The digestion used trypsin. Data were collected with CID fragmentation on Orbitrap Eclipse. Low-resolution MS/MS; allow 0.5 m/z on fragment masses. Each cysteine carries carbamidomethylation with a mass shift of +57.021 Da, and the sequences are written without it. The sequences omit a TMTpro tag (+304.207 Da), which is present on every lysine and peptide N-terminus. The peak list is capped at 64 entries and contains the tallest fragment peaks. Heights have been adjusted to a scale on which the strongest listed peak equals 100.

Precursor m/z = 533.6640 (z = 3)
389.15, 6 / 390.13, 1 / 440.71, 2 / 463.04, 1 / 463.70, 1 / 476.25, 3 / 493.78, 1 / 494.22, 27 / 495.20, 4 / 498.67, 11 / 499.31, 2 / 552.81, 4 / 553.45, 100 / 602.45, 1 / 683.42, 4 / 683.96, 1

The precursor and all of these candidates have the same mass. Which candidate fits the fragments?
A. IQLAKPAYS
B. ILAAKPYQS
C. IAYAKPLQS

Result: B, ILAAKPYQS.

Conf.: 99%
Assigned peaks: b5++ = 553.45 | y4 = 494.22 | y4 isotope = 495.20 | b7++ = 683.42 | y4-H2O = 476.25